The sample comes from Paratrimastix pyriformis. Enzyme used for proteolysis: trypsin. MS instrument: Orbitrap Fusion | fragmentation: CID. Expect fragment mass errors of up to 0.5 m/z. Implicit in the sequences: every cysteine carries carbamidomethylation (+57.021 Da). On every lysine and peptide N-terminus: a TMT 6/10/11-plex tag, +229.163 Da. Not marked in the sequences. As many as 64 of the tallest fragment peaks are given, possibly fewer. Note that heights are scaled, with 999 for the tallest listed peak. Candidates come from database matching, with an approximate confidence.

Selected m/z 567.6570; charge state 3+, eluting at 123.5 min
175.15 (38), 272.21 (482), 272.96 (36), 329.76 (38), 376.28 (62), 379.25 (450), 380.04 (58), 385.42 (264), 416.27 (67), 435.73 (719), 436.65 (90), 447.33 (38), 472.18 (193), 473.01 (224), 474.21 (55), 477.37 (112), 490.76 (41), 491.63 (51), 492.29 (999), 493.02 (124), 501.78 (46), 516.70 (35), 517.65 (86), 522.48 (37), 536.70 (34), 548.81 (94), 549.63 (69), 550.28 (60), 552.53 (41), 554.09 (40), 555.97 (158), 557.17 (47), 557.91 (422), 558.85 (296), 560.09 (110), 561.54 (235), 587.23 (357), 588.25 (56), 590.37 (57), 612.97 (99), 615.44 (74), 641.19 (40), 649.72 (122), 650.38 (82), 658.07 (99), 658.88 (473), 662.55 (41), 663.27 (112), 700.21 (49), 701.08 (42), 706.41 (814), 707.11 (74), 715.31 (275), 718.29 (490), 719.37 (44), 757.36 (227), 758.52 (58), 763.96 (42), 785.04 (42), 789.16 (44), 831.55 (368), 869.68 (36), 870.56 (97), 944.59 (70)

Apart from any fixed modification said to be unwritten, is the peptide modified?
Modifications to report: none.

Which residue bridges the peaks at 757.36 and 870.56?
The residue matching the gap of 113.20 is leucine or isoleucine (L/I), residue mass 113.08.

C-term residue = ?
R (arginine).

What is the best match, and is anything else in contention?
#1 SAAAQVILMDSLPR, 99%

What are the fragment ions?
175.15 (y1), 272.21 (y2), 385.42 (y3), 472.18 (y4), 587.23 (y5), 718.29 (y6), 831.55 (y7), 416.27 (y7^2+), 944.59 (y8), 473.01 (y8^2+), 522.48 (y9^2+), 757.36 (b6), 379.25 (b6^2+), 870.56 (b7), 435.73 (b7^2+), 492.29 (b8^2+), 557.91 (b9^2+), 615.44 (b10^2+), 658.88 (b11^2+), 715.31 (b12^2+), 763.96 (b13^2+), 700.21 (y6-H2O), 612.97 (y11-H2O^2+), 548.81 (b9-H2O^2+), 649.72 (b11-H2O^2+), 706.41 (b12-H2O^2+), 561.54 (precursor-H2O^3+), 588.25 (y5 isotope), 719.37 (y6 isotope), 758.52 (b6 isotope)

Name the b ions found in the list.
b6, b7, b8, b9, b10, b11, b12 and b13.

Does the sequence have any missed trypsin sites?
Count: 0.

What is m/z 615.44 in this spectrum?
m/z 615.44 corresponds to b10^2+, i.e. the first 10 residues (SAAAQVILMD), charge 2+.

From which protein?
EF-hand domain-containing protein (PAPYR_11849, A0ABQ8U2Y1), residues 374 to 387.